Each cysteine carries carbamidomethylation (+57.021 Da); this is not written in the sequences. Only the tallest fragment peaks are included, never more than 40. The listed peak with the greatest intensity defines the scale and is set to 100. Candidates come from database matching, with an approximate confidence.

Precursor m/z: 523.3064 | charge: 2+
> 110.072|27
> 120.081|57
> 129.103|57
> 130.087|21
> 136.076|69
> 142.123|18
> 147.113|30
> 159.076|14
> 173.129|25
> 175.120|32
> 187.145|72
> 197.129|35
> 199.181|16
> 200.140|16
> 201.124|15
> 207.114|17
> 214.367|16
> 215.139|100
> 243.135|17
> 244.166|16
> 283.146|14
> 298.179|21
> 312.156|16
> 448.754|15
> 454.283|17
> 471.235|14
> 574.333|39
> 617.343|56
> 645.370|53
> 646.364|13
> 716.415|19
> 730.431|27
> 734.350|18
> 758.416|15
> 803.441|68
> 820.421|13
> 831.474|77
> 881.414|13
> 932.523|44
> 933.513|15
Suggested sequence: ITTLYGHIK (firm)
Molecular formula: C49H80N12O13; Monoisotopic mass: 1044.5968 Da; Precursor mass error: +1.4 ppm; Backbone bonds with an ion: 6 of 8; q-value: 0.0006; Source protein: Uncharacterized protein si:dkey-250d21.1 (si:dkey-250d21.1, A0A8M1RR96); Location: 377-385; Observed mass: 1044.598 Da; Order not shown by the fragments: G6-I8
Fragment annotation:
> 110.072|27 (imm. H)
> 120.081|57 (?)
> 129.103|57 (y1-H2O)
> 130.087|21 (y1-NH3)
> 136.076|69 (imm. Y)
> 142.123|18 (?)
> 147.113|30 (y1)
> 159.076|14 (?)
> 173.129|25 (?)
> 175.120|32 (?)
> 187.145|72 (a2)
> 197.129|35 (b2-H2O)
> 199.181|16 (?)
> 200.140|16 (?)
> 201.124|15 (?)
> 207.114|17 (?)
> 214.367|16 (?)
> 215.139|100 (b2)
> 243.135|17 (?)
> 244.166|16 (?)
> 283.146|14 (?)
> 298.179|21 (b3-H2O)
> 312.156|16 (?)
> 448.754|15 (?)
> 454.283|17 (y4)
> 471.235|14 (internal LYGH)
> 574.333|39 (b5-H2O)
> 617.343|56 (y5)
> 645.370|53 (?)
> 646.364|13 (?)
> 716.415|19 (?)
> 730.431|27 (y6)
> 734.350|18 (?)
> 758.416|15 (?)
> 803.441|68 (?)
> 820.421|13 (?)
> 831.474|77 (y7)
> 881.414|13 (?)
> 932.523|44 (y8)
> 933.513|15 (?)

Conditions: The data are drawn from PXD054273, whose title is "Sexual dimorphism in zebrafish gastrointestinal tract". Taxonomy: Danio rerio. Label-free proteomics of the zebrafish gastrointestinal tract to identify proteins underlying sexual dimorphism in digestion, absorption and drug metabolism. Sample details: material: gastrointestinal tract. Digestion enzyme: trypsin. MS2 spectra: HCD, acquired on Q Exactive HF.